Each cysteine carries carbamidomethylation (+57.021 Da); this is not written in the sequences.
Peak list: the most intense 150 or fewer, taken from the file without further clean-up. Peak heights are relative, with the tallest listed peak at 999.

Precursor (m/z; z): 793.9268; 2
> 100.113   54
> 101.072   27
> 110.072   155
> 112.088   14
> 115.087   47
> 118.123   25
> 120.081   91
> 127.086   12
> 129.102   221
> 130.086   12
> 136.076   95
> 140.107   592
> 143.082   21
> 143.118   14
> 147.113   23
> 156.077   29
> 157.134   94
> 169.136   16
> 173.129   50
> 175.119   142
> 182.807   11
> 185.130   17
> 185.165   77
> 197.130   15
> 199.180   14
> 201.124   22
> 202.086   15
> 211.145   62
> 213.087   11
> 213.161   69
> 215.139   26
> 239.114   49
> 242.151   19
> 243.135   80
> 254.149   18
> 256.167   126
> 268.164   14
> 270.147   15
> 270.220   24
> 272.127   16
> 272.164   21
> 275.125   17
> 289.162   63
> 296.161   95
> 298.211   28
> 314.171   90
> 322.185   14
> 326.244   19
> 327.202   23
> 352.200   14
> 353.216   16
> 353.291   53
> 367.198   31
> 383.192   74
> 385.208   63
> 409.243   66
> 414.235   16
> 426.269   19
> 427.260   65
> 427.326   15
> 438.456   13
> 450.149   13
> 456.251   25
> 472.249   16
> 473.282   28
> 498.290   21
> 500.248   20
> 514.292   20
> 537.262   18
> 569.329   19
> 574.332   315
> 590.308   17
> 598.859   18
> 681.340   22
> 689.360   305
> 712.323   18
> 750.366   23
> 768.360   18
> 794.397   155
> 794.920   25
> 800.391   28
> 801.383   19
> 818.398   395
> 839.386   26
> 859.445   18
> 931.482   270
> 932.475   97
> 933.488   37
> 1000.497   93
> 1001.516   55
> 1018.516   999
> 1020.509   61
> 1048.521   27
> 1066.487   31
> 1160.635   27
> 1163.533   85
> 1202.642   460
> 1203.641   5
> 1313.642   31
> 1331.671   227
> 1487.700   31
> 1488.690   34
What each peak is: 112.088 -> immonium R-NH3, 115.087 -> a2, 143.082 -> b2, 157.134 -> internal AL-CO, 173.129 -> internal SL-CO, 175.119 -> y1, 185.130 -> internal AL, 201.124 -> internal SL, 215.139 -> internal LE-CO, 243.135 -> internal LE, 256.167 -> b3, 289.162 -> y2, 296.161 -> internal EK[Propionyl]-H2O, 314.171 -> internal EK[Propionyl], 367.198 -> b4-H2O, 385.208 -> b4, 456.251 -> y3-NH3, 473.282 -> y3, 498.290 -> internal ALEK[Propionyl], 569.329 -> b5, 574.332 -> y4, 689.360 -> y5, 800.391 -> y6-H2O, 801.383 -> y6-NH3, 818.398 -> y6, 931.482 -> y7, 1000.497 -> y8-H2O, 1018.516 -> y8, 1202.642 -> y9, 1203.641 -> y9 M+1, 1331.671 -> y10
ID: AALEK[Propionyl]SLEDTK[Propionyl]NR
Confidence: strong
Mods: propionylation on K5 and propionylation on K11; Formula: C67H115N19O25; Calculated mass: 1585.8312 Da; Precursor error: +5.0 ppm; Explained intensity: 57%; Bonds covered: 11 of 12; Protein's organism: Homo sapiens; Measured neutral mass: 1585.839 Da

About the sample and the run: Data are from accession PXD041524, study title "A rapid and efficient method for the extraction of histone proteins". Species of origin: Saccharomyces cerevisiae. The proteins had been digested by trypsin. The data come from Q Exactive HF.